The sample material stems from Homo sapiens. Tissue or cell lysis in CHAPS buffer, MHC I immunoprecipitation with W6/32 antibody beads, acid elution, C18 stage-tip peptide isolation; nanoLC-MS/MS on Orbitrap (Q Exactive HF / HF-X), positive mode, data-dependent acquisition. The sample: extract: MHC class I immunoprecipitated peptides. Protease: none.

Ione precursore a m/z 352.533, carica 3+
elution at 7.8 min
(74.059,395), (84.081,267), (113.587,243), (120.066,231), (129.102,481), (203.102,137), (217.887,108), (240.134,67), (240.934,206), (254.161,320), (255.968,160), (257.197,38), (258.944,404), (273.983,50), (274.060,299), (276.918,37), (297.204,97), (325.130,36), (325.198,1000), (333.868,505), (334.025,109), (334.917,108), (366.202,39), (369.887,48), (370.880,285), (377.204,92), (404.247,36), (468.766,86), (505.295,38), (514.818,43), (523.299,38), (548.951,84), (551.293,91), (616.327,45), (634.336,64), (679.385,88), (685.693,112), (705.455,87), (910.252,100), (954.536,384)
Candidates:
* RPAPEKKET | confident
Elemental formula: C45H78N14O15 | Share of listed intensity explained: 41% | Cleavages seen: 7 of 8 | Protein match: Death-inducer obliterator 1 (DIDO1, Q9BTC0) | Protein's organism: Homo sapiens | Observed mass: 1054.577 Da | Stretches of unproven order: R1-P2
Peak assignments: 120.07 is y1; 377.20 is y3; 505.30 is y4; 634.34 is y5; 366.20 is y6++; 254.16 is b2; 325.20 is b3; 551.29 is b5; 679.39 is b6; 404.25 is b7++; 468.77 is b8++; 616.33 is y5-H2O; 297.20 is a3; 523.30 is a5; 74.06 is T immonium; 84.08 is K-NH3 immonium